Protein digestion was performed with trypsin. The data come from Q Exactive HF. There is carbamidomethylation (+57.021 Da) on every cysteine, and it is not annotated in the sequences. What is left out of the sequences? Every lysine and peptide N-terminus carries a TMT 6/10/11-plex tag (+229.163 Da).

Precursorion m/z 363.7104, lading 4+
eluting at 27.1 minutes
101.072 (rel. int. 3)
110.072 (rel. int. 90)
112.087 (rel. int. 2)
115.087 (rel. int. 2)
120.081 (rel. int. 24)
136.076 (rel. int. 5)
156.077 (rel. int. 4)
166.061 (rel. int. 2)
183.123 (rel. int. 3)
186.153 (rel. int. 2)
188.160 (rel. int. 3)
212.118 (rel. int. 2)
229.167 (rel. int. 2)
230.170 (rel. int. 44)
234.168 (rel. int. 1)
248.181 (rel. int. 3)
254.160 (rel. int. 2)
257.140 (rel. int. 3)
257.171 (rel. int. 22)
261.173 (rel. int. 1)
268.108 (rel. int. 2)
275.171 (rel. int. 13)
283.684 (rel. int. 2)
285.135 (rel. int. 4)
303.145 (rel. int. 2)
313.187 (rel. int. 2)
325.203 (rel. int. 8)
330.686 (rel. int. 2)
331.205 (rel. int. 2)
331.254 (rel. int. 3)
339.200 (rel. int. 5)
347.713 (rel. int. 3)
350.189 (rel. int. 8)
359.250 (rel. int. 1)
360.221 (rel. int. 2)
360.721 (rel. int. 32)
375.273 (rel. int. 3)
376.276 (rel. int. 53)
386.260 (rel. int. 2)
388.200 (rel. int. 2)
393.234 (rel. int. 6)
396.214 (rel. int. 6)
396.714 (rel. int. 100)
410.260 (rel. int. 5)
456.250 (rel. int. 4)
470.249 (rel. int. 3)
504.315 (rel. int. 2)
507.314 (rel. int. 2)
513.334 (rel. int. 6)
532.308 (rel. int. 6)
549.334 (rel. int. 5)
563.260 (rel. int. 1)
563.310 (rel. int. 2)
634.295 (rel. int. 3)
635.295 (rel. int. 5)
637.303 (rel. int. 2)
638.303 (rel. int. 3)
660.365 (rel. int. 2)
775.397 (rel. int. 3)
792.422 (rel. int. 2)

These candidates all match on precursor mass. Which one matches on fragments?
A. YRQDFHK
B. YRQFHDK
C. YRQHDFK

Result: A, YRQDFHK. Matched b and y ion counts: 10 for A, 5 for B and 5 for C.

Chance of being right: 99%
Interpreted peaks:
ion	m/z
imm. Q	101.072
imm. H	110.072
imm. R-NH3	112.087
imm. F	120.081
imm. Y	136.076
tag ion	230.170
internal FH-CO	257.140
y2++	257.171
b2++	275.171
internal FH	285.135
b3-NH3++	330.686
b3++	339.200
y1-NH3	359.250
y1	376.276
b4-NH3++	388.200
b1	393.234
b4++	396.714
b5++	470.249
y2	513.334
b2-NH3	532.308
b2	549.334
b3-NH3	660.365
b4-NH3	775.397
b4	792.422